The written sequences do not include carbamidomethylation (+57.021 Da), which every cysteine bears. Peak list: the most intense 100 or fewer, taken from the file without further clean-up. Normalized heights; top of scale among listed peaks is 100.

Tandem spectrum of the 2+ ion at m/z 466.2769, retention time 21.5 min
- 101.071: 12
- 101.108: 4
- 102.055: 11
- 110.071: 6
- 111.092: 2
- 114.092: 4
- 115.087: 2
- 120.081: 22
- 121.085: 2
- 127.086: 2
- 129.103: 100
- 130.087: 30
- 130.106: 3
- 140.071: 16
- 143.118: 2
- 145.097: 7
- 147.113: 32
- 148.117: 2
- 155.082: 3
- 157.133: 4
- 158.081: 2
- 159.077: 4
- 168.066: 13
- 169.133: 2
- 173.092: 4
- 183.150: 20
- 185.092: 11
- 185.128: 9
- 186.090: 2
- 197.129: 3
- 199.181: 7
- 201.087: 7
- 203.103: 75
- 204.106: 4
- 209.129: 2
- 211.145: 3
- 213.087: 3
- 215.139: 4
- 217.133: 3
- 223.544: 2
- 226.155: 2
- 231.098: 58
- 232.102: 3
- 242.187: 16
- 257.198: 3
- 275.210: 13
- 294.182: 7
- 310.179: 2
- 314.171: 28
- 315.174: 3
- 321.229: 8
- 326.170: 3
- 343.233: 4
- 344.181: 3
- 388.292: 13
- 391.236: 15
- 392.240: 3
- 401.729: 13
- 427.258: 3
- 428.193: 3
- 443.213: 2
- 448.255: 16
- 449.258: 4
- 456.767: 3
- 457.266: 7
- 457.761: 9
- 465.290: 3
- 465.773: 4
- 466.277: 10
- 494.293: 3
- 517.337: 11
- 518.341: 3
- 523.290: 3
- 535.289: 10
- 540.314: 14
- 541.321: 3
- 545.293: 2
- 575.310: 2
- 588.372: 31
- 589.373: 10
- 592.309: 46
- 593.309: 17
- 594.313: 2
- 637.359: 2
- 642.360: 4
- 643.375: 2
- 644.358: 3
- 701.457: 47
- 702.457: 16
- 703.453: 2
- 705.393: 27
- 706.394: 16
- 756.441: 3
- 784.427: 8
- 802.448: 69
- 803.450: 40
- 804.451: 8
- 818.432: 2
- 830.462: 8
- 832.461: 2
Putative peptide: TELAELKK
Certainty: high
Mods: none; Theoretical neutral mass: 930.5386 Da; Precursor mass error: +0.7 ppm; Bonds covered: 6 of 7; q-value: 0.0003; Order not shown by the fragments: T1-E2
Fragment ions:
129.10	y1-H2O
203.10	a2
231.10	b2
701.46	y6
147.11	y1
588.37	y5
130.09	y1-NH3
314.17	ELA internal
702.46	y6 iso1
275.21	y2
388.29	y3
517.34	y4
102.06	imm(E)
466.28	parent(2+)
589.37	y5 iso1
457.76	parent-NH3(2+)
204.11	a2 iso1
101.11	imm(K)
344.18	b3
427.26	LAEL internal
315.17	ELA internal iso1
257.20	y2-H2O
130.11	y1-H2O iso1
213.09	b2-H2O
326.17	b3-H2O
232.10	b2 iso1
518.34	y4 iso1
148.12	y1 iso1
443.21	ELAE internal

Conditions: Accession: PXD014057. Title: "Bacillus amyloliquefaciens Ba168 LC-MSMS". Taxonomy: Bacillus amyloliquefaciens. Conditions of this sample: strain: Ba168 (CGMCC 6462); material: culture supernatant proteins; medium: inorganic nitrogen medium (glucose, ammonium sulfate); time: 72 h; extract: ammonium sulfate precipitate, tryptic digest. enzyme=trypsin. Recorded on Q Exactive.